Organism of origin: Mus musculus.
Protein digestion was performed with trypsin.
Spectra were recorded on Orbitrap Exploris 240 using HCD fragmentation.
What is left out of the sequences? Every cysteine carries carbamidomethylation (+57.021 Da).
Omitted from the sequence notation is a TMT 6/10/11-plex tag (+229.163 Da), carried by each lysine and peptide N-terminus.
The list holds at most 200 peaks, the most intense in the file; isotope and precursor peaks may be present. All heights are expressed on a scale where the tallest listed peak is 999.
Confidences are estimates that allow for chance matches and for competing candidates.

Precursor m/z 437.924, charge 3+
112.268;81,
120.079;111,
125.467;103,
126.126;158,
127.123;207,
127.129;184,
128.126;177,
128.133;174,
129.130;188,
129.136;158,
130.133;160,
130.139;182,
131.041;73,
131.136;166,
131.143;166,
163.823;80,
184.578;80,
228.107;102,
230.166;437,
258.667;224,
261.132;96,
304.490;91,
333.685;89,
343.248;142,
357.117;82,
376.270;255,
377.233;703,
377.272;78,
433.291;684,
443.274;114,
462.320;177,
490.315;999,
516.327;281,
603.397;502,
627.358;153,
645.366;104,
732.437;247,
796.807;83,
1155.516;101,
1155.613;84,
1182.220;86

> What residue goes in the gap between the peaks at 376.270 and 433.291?
It works out to 57.021, which fits glycine (G) (residue mass 57.021).

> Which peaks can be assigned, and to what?
ion	m/z
y1	376.270
y2	433.291
b1	377.233
b2	490.315
b3	603.397
b4	732.437
y3-CH4SO	516.327
y4-CH4SO	645.366
a2	462.320
immonium F	120.079
whole tag	230.166
reporter	126.126
reporter	127.123
reporter	127.129
reporter	128.126
reporter	128.133
reporter	129.130
reporter	129.136
reporter	130.133
reporter	130.139
reporter	131.136
reporter	131.143
y1 M+1	377.272

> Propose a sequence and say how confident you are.
1) FLLEM[Oxidation]GK (99%)

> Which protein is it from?
Synaptic vesicle glycoprotein 2B (Sv2b, Q8BG39), residues 303 to 309.

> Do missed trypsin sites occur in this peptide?
The peptide contains none.